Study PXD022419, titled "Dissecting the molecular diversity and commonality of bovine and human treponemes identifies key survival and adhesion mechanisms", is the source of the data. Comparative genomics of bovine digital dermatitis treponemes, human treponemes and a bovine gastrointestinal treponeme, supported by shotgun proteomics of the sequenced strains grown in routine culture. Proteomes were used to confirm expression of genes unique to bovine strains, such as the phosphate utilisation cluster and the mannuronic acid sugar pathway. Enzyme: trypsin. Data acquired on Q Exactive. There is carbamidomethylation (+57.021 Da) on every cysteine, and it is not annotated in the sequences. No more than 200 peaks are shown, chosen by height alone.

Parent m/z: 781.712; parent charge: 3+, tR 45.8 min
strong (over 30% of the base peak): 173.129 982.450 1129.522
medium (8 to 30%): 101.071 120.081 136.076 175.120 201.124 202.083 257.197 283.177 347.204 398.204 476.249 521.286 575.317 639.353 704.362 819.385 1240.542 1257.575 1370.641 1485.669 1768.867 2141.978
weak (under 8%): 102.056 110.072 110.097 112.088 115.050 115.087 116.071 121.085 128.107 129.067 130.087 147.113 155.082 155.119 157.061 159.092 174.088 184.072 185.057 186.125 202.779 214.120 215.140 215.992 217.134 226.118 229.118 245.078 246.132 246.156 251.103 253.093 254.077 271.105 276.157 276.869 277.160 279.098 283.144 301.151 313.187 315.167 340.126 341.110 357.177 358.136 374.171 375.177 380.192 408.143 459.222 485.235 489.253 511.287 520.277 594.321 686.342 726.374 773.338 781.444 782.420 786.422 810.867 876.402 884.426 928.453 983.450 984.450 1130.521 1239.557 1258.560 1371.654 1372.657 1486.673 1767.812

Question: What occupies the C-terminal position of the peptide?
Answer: Arginine, R.

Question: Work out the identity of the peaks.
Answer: 175.120 y1+, 246.156 y2+, 347.204 y3+, 476.249 y4+, 575.317 y5+, 704.362 y6+, 819.385 y7+, 982.450 y8+, 1129.522 y9+, 1257.575 y10+, 1370.641 y11+, 1485.669 y12+, 884.426 y15++, 201.124 b2+, 315.167 b3+, 459.222 y4-NH3+, 686.342 y6-H2O+, 1239.557 y10-H2O+, 1240.542 y10-NH3+, 876.402 b16-NH3++, 173.129 a2+, 155.082 internal PG, 174.088 internal NS-CO, 184.072 internal NS-H2O, 186.125 internal GK, 202.083 internal NS, 214.120 internal VN, 229.118 internal DI, 245.078 internal DE, 251.103 internal YD-CO, 279.098 internal YD, 283.177 internal PGK, 301.151 internal VNS, 357.177 internal DIQ, 398.204 internal PGKD, 408.143 internal YDE, 511.287 internal PGKDI, 101.071 Q immonium, 102.056 E immonium, 112.088 R-NH3 immonium, 120.081 F immonium, 136.076 Y immonium, 121.085 F immonium isotope, 983.450 y8+ isotope, 1130.521 y9+ isotope, 1371.654 y11+ isotope, 1372.657 y11+ 2nd isotope, 1486.673 y12+ isotope

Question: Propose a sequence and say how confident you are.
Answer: TVNSSSPGKDIQFYDEVETAR (near certain)

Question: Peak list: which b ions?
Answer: b2 and b3.

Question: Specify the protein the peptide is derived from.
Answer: NAD nucleotidase (nadN, A0AAE6ISJ6, Treponema phagedenis), residues 189 to 209.

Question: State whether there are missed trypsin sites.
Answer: Missed after K9; count 1.